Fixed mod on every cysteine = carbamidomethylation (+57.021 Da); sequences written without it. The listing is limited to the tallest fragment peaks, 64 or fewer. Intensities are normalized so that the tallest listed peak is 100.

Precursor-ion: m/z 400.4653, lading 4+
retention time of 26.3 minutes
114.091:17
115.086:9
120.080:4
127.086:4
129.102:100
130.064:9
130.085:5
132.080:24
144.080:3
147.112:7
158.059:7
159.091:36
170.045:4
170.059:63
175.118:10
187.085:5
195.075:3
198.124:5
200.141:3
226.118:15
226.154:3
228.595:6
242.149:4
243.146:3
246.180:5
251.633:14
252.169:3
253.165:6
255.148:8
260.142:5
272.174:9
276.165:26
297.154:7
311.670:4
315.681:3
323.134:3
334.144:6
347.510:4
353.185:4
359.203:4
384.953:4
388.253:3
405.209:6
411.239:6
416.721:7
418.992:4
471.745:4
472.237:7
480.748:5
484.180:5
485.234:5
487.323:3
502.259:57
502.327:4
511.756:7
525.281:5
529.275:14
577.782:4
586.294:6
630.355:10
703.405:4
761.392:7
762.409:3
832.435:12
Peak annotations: 159.091 -> immonium W; 175.118 -> y1; 251.633 -> y4++; 272.174 -> a2; 276.165 -> y2; 297.154 -> int PQA; 311.670 -> b5-NH3++; 315.681 -> y5++; 353.185 -> y9+++; 405.209 -> y3; 411.239 -> b3-NH3; 416.721 -> y7++; 471.745 -> y8-H2O++; 472.237 -> y8-NH3++; 480.748 -> y8++; 485.234 -> y4-NH3; 502.259 -> y4; 525.281 -> b4-NH3; 529.275 -> y9++; 577.782 -> y10-NH3++; 586.294 -> y10++; 630.355 -> y5; 761.392 -> y6; 832.435 -> y7
Putative peptide: WIKNPQAMKPETR (confidence 99%)
Elemental formula: C71H115N21O19S
Calculated monoisotopic mass: 1597.8399 Da
Error: -4.9 ppm
Explained intensity: 41%
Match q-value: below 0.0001
Organism: Nitrospira moscoviensis
Measured neutral mass: 1597.832 Da

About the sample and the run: Sample: Nitrospira moscoviensis. The sample: run type: fraction series; strain: M-1; genome: NZ_CP011801.1; material: cells; medium: NOB mineral salts medium with nitrite; setting: membrane bioreactor, steady state; extract: soluble protein fraction, high pH reversed-phase fractionated; fraction: high pH fraction 6. Proteins were proteolysed with trypsin. Spectra from Q Exactive.